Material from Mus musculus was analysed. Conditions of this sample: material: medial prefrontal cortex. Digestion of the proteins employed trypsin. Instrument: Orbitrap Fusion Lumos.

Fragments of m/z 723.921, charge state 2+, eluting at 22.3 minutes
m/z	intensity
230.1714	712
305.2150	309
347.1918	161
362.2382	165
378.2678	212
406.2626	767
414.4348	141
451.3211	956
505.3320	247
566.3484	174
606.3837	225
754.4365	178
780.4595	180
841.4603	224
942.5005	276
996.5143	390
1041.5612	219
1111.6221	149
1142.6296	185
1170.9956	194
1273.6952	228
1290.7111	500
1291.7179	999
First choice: (tmtpro)-TVTSSTDK(tmtpro) (0.99)
Chemical formula: C49[13C]14H109N11[15N]4O22
Monoisotopic mass: 1445.8223 Da
Measured neutral mass: 1445.827 Da
Residues whose order the peaks leave open: S5-T6
Peak assignments: 305.2150 is intact tag, 378.2678 is a1, 406.2626 is b1, 451.3211 is y1, 505.3320 is b2, 566.3484 is y2, 606.3837 is b3, 754.4365 is y4, 841.4603 is y5, 942.5005 is y6, 996.5143 is b7, 1041.5612 is y7